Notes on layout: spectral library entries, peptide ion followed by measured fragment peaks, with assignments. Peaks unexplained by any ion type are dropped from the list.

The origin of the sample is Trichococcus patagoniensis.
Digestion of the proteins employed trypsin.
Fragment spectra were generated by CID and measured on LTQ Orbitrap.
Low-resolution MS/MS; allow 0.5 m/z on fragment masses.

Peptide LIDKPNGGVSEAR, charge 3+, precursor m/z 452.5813
[231.79:2] (y4^2+)
[246.27:2] (y2)
[375.15:7] (y3)
[434.87:4] (y9-H2O^2+)
[443.29:20] (y9^2+)
[462.25:9] (y4)
[507.68:3] (y10^2+)
[565.31:100] (y11^2+)
[621.91:16] (y12^2+)
[886.53:2] (y9)
Assignment confidence: 0.99

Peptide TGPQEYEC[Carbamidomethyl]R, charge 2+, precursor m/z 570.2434
[335.22:10] (y2)
[464.17:10] (y3)
[491.16:100] (y7^2+)
[513.12:9] (b5)
[519.87:8] (y8^2+)
[561.04:32] (precursor-H2O^2+)
[627.25:23] (y4)
[658.25:5] (b6-H2O)
[738.34:2] (y5-H2O)
[756.24:24] (y5)
[787.31:3] (b7-H2O)
[805.29:2] (b7)
[965.22:2] (b8)
[981.38:3] (y7)
Assignment confidence: 0.99

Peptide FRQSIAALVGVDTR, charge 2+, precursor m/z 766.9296
[276.12:25] (y2 or a2)
[646.29:2] (y6)
[758.11:8] (precursor-H2O^2+)
[887.34:6] (b8)
[901.40:5] (y9)
[1014.62:4] (y10)
[1142.46:3] (b11)
[1143.56:2] (b11 iso1)
[1257.56:100] (b12)
[1258.51:45] (b12 iso1)
Assignment confidence: 0.99

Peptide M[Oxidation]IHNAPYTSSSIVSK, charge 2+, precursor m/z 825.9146
[316.22:7] (y3-NH3)
[484.05:5] (a4)
[512.09:13] (b4)
[583.11:51] (b5)
[584.14:4] (b5 iso1)
[695.90:47] (y13^2+)
[808.41:18] (y8)
[843.25:4] (b7)
[1068.38:100] (y10)
[1069.35:15] (y10 iso1)
[1139.46:47] (y11)
[1140.56:6] (y11 iso1)
[1205.40:5] (b11)
[1236.51:6] (y12-NH3)
[1253.39:43] (y12)
[1254.45:6] (y12 iso1)
[1300.43:5] (b12-H2O)
[1318.29:13] (b12)
[1319.29:4] (b12 iso1)
[1390.34:11] (y13)
[1417.83:18] (b13)
Assignment confidence: 0.99

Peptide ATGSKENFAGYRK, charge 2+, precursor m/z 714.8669
[427.26:5] (b5-H2O)
[466.14:5] (y3)
[523.22:8] (y4)
[574.37:8] (b6)
[594.44:14] (y5)
[600.37:7] (y10^2+)
[629.07:26] (y11^2+)
[641.88:27] (b12^2+)
[670.23:5] (b7-H2O)
[679.42:18] (y12^2+)
[688.39:14] (b7)
[705.87:100] (precursor-H2O^2+)
[741.42:4] (y6)
[835.45:4] (b8)
[855.45:19] (y7)
[856.36:5] (y7 iso1)
[906.35:7] (b9)
[984.32:14] (y8)
[985.42:7] (y8 iso1)
Assignment confidence: 0.99